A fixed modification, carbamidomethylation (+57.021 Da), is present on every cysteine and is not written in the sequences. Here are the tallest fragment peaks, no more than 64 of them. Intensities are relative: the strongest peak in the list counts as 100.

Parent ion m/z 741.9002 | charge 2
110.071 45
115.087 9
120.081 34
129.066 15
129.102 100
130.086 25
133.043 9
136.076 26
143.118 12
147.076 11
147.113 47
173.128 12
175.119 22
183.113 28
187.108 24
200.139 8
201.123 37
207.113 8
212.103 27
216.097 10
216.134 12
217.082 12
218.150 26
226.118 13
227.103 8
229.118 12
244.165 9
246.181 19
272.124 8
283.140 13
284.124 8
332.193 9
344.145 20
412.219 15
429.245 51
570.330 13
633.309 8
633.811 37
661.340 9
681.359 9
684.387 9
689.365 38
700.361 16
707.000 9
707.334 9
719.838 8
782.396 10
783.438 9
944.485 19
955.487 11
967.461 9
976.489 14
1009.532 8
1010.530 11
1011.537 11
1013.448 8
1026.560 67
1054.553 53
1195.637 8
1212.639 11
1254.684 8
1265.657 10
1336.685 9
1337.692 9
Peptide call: DLDISRPGTVPNAK (confident)
Elemental formula: C63H107N19O22
Calculated mass: 1481.7838 Da
Mass error: +1.4 ppm
Matched intensity: 48%
Bond coverage: 10 of 13
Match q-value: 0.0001
Protein match: NDRG family member 4 (NDRG4, A0AAA9SKQ0)
Residues: 210-223
Taxon: Bos taurus
Precursor neutral mass: 1481.786 Da
Stretches of unproven order: S5-R6, P7-T9
Peaks accounted for: {"147.113": "y1", "218.150": "y2", "332.193": "y3", "429.245": "y4", "783.438": "y8", "1026.560": "y10", "570.330": "y11++", "1254.684": "y12", "684.387": "y13++", "229.118": "b2", "344.145": "b3", "700.361": "b6", "955.487": "b9", "1054.553": "b10", "1265.657": "b12", "1336.685": "b13", "129.102": "y1-H2O", "130.086": "y1-NH3", "200.139": "y2-H2O", "412.219": "y4-NH3", "201.123": "a2", "283.140": "int PNA", "1337.692": "b13 iso1"}

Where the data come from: Origin (species): Bos taurus. Sample details: material: rod outer segment membranes. Protease used: trypsin. MS2 spectra: HCD, acquired on Orbitrap Exploris 480.